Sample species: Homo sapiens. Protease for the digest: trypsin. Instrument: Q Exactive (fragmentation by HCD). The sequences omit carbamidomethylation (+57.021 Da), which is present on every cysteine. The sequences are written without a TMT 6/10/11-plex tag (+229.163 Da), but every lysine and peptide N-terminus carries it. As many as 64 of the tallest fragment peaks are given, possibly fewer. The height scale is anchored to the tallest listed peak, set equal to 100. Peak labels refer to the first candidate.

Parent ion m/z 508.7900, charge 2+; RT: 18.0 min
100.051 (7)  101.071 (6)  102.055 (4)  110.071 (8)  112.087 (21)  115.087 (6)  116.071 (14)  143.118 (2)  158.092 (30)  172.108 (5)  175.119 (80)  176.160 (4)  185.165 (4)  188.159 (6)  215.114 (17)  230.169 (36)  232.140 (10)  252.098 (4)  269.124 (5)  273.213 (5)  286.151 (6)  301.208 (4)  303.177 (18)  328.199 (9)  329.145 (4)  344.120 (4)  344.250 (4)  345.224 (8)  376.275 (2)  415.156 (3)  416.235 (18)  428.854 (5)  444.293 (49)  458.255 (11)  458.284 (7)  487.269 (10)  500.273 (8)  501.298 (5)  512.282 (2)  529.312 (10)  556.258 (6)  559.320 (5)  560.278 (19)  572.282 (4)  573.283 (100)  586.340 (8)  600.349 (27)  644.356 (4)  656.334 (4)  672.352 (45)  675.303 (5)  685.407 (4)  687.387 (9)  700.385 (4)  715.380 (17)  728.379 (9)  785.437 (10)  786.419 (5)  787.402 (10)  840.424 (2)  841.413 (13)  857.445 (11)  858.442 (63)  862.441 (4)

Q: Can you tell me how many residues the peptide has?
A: Residues: 7.

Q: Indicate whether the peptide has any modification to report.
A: No, nothing to report.

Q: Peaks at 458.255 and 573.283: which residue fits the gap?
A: Peak-to-peak difference 115.028; matches aspartate (D), residue mass 115.027.

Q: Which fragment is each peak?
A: 175.119 -> y_1 +R, 232.140 -> y_2 +G, 345.224 -> y_3 +I, 444.293 -> y_4 +V, 559.320 -> y_5 +D, 458.255 -> b_2 +NN, 573.283 -> b_3 +D, 672.352 -> b_4 +V, 785.437 -> b_5 +I, 158.092 -> y_1-NH3, 215.114 -> y_2-NH3, 328.199 -> y_3-NH3, 656.334 -> y_6-NH3, 556.258 -> b_3-NH3, 644.356 -> a_4, 500.273 -> parent-NH3^2, 329.145 -> int NDV, 112.087 -> immonium R-NH3, 230.169 -> cleaved tag

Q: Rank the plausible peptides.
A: NNDVIGR
P(correct): 98%

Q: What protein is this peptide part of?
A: Focal adhesion kinase 1 (PTK2, Q05397), residues 628 to 634.

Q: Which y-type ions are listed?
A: y1, y2, y3, y4 and y5.

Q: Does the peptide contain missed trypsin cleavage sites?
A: No.

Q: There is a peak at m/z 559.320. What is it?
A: The m/z 559.320 peak is y_5, meaning the last 5 residues (DVIGR), charge 1+.